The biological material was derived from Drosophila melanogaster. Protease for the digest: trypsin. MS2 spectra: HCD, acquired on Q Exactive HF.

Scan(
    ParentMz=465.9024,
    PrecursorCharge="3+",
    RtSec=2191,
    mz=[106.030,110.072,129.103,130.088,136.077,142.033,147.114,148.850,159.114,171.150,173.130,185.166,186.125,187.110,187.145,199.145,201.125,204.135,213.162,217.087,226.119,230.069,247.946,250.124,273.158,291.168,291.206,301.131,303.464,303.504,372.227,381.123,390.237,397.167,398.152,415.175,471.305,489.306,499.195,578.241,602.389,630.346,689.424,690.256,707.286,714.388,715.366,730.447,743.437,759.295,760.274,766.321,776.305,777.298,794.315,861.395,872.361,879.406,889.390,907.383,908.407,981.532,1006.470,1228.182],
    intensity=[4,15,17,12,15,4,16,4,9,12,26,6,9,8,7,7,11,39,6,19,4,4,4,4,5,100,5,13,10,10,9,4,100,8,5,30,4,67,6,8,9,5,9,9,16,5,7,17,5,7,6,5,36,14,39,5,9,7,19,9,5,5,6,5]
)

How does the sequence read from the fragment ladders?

Precursor m/z 465.9024, charge 3+, neutral mass 1394.685 Da.

y series (read from the C-terminus; start 19.018, water plus a proton):
y1 147.114: +128.096 = K
y2 204.135: +57.021 = G
y3 291.168: +87.033 = S
y4 390.237: +99.069 = V
y5 489.306: +99.069 = V
y6 602.389: +113.083 = L/I
y7 689.424: +87.035 = S
y9 981.532: +292.108 = a gap that could be E + Y
From the final y ion to the whole peptide (MH+): 414.16 = a gap (residues unknown)

b series, N-terminal end first, starting from the mass of a proton (1.007):
b? 415.175: +414.168 = a gap (residues unknown)
b? 578.241: +163.066 = Y
b? 707.286: +129.045 = E
b? 794.315: +87.029 = S
b? 1006.470: +212.155 = a gap that could be L/I + V

Together the steps give <gap 414.168>YESLVVSGK, with each open stretch written as its mass. Leu and Ile weigh the same, so both are written L.

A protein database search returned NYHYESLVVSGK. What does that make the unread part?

Gap 414.168 -> NYH (414.165)
Its calculated mass is 1394.683 Da, and the precursor gives 1394.685.

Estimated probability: 99%
Peak assignments:
147.11 y1
204.14 y2
291.17 y3
390.24 y4
489.31 y5
602.39 y6
689.42 y7
981.53 y9
415.18 b3
578.24 b4
707.29 b5
794.32 b6
1006.47 b8
129.10 y1-H2O
130.09 y1-NH3
186.13 y2-H2O
187.11 y2-NH3
273.16 y3-H2O
372.23 y4-H2O
397.17 b3-H2O
398.15 b3-NH3
690.26 b5-NH3
776.31 b6-H2O
889.39 b7-H2O
766.32 a6
171.15 int VV-CO
173.13 int SL-CO
185.17 int LV-CO
199.15 int VV
201.13 int SL
213.16 int LV
301.13 int YH
110.07 imm H
136.08 imm Y